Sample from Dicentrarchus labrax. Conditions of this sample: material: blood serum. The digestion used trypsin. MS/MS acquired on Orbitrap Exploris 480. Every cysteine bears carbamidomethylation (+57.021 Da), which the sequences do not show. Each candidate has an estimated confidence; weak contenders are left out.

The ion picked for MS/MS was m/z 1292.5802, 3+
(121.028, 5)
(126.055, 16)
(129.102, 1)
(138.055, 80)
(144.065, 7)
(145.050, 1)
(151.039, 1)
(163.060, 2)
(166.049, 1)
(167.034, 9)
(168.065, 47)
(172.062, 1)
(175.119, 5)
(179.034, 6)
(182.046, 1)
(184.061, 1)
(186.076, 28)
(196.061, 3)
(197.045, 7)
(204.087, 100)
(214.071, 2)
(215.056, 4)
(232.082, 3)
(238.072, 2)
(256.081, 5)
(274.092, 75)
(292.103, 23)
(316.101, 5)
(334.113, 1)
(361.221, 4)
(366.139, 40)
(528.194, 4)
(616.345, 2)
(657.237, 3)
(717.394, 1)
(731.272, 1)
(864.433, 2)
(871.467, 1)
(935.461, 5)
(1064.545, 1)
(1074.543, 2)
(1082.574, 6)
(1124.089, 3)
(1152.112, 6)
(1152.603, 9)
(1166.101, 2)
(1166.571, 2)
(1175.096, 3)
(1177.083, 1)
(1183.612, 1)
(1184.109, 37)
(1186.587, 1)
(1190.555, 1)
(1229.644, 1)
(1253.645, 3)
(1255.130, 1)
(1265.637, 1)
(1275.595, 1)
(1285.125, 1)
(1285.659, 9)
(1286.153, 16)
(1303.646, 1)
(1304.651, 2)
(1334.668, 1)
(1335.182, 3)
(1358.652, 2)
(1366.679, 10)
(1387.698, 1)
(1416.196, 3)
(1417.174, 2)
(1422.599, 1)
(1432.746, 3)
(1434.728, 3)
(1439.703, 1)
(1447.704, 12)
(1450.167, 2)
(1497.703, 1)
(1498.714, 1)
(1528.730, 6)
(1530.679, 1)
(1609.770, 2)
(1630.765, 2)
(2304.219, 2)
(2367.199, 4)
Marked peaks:
m/z 175.12: y1
m/z 361.22: y3
m/z 1229.64: y12
m/z 616.35: b5
m/z 717.39: b6
m/z 864.43: b7
m/z 935.46: b8
m/z 1303.65: b12
m/z 871.47: b8-CH4SO
m/z 1285.66: b12-H2O
m/z 138.06: HexNAc fragment
m/z 144.07: HexNAc fragment
m/z 168.07: HexNAc-2H2O
m/z 186.08: HexNAc-H2O
m/z 204.09: HexNAc
m/z 274.09: NeuAc-H2O
m/z 292.10: NeuAc
m/z 366.14: HexHexNAc
m/z 528.19: Hex2HexNAc
m/z 657.24: HexHexNAcNeuAc
m/z 1082.57: Y0^2+
m/z 1184.11: Y1^2+
m/z 1366.68: Y3^2+
m/z 1447.70: Y4^2+
m/z 1528.73: Y5^2+
m/z 2367.20: Y1
m/z 1304.65: b12 isotope
Suggested sequence: KTLSWTM(ox)APSALGVMN(HexNAc3Hex5NeuAc1)VSVR at M+1
Match confidence: good
Modifications: oxidation on M7 and an N-glycan of composition HexNAc3Hex5NeuAc1 on N16
Chemical formula: C159H264N30O76S2
Calculated monoisotopic mass: 3873.7157 Da
Backbone bonds with an ion: 7 of 19
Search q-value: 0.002
Order not fixed by the main ion series: K1-W5, P9-L12, G13-V17, S18-V19